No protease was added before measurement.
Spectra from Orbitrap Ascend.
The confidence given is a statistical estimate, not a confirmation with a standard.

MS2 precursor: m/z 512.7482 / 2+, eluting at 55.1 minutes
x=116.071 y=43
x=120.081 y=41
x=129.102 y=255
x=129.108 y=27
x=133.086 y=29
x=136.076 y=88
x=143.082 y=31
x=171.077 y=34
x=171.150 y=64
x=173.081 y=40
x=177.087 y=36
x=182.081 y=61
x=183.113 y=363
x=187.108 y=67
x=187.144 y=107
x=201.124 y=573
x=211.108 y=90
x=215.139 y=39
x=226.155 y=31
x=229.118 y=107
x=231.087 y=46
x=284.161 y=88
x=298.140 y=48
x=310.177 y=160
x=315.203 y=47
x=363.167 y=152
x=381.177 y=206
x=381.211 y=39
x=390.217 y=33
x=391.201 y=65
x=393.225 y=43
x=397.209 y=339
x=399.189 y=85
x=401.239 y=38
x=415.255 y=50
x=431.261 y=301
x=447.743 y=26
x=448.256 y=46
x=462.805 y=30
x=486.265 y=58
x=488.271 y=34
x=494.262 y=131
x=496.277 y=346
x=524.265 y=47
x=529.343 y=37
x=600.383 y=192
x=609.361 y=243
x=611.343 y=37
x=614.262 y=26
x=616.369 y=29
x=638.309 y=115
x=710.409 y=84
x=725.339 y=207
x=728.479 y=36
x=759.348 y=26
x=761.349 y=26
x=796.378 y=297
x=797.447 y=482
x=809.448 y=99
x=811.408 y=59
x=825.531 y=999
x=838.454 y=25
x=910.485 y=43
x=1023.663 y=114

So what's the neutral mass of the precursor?
Evaluating 2 × (m/z − 1.00728) gives 1023.482 Da.

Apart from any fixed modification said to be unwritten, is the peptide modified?
Negative.

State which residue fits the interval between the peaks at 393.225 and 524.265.
With a residue mass of 131.040, methionine (M) matches the gap of 131.040.

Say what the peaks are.
120.081	imm. F
201.124	a2
211.108	b2-18
229.118	b2
393.225	y3
524.265	y4
614.262	b6-18
638.309	y5
725.339	y6
796.378	y7

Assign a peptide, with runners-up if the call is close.
EVASNMARF, probability 99%
Probably mixed in: EVSTLVSKY, 2+, precursor 513.28. Ions: y1 182.081, y2 310.177, y3 397.209, y4 496.277, y5 609.361, y6 710.409